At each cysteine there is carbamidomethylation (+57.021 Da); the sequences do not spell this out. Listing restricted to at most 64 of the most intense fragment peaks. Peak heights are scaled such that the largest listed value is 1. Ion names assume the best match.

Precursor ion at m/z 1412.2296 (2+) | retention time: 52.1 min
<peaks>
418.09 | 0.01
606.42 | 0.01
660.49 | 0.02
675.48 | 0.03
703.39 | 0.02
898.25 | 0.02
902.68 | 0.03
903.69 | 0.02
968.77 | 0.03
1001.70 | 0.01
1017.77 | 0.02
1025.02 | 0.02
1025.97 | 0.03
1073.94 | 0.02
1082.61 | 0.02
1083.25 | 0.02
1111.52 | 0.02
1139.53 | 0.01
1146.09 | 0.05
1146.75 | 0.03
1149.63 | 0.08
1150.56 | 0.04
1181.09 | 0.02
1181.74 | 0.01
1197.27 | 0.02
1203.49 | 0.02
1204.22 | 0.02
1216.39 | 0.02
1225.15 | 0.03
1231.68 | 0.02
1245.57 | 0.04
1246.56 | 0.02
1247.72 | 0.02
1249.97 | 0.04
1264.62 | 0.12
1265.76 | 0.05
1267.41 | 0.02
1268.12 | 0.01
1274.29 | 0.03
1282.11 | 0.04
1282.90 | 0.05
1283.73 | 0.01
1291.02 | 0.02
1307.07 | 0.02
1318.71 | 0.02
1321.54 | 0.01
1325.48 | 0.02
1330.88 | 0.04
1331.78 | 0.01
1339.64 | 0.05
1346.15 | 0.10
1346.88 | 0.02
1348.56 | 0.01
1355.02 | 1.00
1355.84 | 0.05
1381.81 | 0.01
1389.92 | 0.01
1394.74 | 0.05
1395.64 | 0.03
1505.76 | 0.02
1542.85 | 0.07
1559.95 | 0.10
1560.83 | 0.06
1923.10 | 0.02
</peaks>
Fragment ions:
y6 660.49
y8 +EI 902.68
y14 1559.95
y22++ 1249.97
y24++ +PI 1355.02
b10 1149.63
b11 +D 1264.62
b19++ 1082.61
b23++ 1282.90
y14-NH3 1542.85
y24-H2O++ 1346.15
y8 isotope 903.69
b10 isotope 1150.56
b11 isotope 1265.76
y14 isotope 1560.83
Peptide: DPIHRQAPSFDQLSTEVEILETGIK [0.99]
Modified residues: none
Elemental formula: C124H199N33O42
Mass error: -0.1 ppm
Bonds covered: 7 of 24
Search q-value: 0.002
From protein: ATP synthase subunit beta (atpD, P37809)
Protein positions: 116-140
Protein's organism: Bacillus subtilis

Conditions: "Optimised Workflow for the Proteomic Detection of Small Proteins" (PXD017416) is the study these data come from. Source species: Bacillus subtilis subsp. subtilis str. 168. Sample conditions: strain: 168 trp+; material: cells (intracellular proteins); extract: Lys-C digest; method: LTQ Orbitrap Elite, CID. Precursors were fragmented using CID. Expect fragment mass errors of up to 0.5 m/z.